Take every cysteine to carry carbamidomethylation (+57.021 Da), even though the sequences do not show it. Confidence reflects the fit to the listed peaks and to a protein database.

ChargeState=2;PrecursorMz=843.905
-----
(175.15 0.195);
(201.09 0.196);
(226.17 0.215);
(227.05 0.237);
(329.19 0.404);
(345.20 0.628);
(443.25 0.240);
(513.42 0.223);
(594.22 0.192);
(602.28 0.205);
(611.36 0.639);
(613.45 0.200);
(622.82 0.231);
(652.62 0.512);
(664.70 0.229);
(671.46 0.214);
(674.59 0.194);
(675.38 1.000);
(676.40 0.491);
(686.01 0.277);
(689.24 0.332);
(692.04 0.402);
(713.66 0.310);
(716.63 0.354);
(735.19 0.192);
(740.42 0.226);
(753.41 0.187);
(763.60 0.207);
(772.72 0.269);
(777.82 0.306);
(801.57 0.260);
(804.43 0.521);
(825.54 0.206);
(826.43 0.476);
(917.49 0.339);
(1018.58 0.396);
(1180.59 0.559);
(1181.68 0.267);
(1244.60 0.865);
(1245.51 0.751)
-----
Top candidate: AEQNPETLEPM[Oxidation]VNAK, 99%
Share of listed intensity explained: 40%
Cleavages seen: 7 of 14
Protein: COP9 signalosome complex subunit 1 (CSN1, P45432)
Residues: 202-216
Protein's organism: Arabidopsis thaliana
Neutral mass: 1685.795 Da
Peak identities:
- b2+, 201.09
- b3+, 329.19
- b4+, 443.25
- y11++, 622.82
- y6+, 675.38
- y6+ iso1, 676.40
- b7-NH3+, 753.41
- y7+, 804.43
- y8+, 917.49
- y9+, 1018.58
- y11+, 1244.60
- y11+ iso1, 1245.51

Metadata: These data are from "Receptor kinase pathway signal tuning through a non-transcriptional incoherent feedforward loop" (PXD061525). The sample derives from Arabidopsis thaliana. Sample conditions: treatment: CLE45 peptide; material: roots; dose: 20 nM; time: 3 h treatment; extract: anti-GFP immunoprecipitate, gel lane 15-250 kDa. Digestion of the proteins employed trypsin. Acquisition was done on Orbitrap Fusion. Fragment masses are of low resolution, good to about 0.5 m/z.